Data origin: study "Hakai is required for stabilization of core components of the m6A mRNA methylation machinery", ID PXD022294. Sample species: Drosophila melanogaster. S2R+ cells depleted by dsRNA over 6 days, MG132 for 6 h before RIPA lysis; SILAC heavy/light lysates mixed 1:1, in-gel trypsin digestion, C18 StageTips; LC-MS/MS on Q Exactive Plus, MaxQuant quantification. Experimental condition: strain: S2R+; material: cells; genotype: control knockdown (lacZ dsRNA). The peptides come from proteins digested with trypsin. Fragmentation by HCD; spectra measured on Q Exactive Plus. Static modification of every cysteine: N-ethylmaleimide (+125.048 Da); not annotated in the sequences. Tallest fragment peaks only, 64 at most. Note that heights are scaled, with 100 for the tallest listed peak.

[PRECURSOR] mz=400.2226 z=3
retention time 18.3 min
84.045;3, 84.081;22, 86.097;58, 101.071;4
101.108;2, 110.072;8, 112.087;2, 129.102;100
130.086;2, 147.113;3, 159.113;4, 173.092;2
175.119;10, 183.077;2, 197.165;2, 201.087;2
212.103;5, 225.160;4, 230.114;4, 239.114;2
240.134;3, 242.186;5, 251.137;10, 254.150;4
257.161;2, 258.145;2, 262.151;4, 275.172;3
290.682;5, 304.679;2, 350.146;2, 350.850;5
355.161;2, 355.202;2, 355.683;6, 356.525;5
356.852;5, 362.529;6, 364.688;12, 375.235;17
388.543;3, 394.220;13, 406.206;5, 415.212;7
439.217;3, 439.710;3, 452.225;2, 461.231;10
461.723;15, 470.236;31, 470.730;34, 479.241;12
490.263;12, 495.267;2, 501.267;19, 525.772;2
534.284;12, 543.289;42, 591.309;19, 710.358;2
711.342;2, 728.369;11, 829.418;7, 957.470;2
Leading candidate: LKQTHTDLSR - near certain
Modified residues: none
Chemical formula: C50H87N17O17
Calculated mass: 1197.6466 Da
Bonds covered: 9 of 9
Marked peaks:
immonium L/I	86.097
y9^2+	543.289
y8-17^2+	470.730
y8-18^2+	470.236
immonium K-17	84.081
y5	591.309
y3	375.235
precursor-18^3+	394.220
y8^2+	479.241
y6^2+	364.688
y9-18^2+	534.284
y4	490.263
y6	728.369
y1	175.119
immonium H	110.072
y7^2+	415.212
y7	829.418
y6-18^2+	355.683
y9^3+	362.529
int QT-18	212.103
y7-18^2+	406.206
b2	242.186
b2-17	225.160
y2	262.151
int QT	230.114
immonium Q	101.071
immonium Q-17	84.045
int TH	239.114
int KQTH	495.267
int KQ	257.161
y6-18	710.358
y8	957.470
b5^2+	304.679
y6-17	711.342
immonium R-17	112.087
b6^2+	355.202
immonium K	101.108